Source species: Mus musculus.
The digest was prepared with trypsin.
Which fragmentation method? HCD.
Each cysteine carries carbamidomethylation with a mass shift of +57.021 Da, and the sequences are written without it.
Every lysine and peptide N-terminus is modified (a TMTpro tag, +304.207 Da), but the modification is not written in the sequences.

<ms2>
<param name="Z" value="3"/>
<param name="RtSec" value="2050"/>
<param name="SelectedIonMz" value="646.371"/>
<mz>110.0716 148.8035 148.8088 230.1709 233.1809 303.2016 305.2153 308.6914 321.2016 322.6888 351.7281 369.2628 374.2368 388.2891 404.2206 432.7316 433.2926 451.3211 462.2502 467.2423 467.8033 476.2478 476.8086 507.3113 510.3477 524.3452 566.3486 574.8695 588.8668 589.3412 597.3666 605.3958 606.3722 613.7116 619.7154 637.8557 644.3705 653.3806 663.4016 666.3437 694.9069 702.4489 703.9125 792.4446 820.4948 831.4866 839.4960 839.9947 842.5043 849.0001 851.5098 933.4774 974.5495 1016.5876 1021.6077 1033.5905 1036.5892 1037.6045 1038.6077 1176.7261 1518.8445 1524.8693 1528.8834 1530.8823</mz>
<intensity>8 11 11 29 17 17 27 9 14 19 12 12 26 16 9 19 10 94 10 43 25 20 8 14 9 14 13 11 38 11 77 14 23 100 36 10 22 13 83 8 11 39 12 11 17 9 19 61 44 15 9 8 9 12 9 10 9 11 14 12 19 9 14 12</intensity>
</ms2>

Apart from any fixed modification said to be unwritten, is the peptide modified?
Yes: phosphorylation on S3.

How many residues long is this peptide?
Its length is 8 residues.

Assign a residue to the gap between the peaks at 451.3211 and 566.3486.
Gap: 115.0275 | Match: aspartate (D) | Residue mass: 115.0269

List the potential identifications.
  KQS[Phospho]LEPDK (99%)

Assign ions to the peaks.
- y1, 451.3211
- y2, 566.3486
- y3, 663.4016
- y4, 792.4446
- b1++, 369.2628
- b2++, 433.2926
- b5++, 637.8557
- y6-H3PO4, 974.5495
- b3-H3PO4++, 467.8033
- b4-H3PO4++, 524.3452
- b5-H3PO4, 1176.7261
- b5-H3PO4++, 588.8668
- b7-H3PO4++, 694.9069
- p-H3PO4+++, 613.7116
- cleaved tag, 305.2153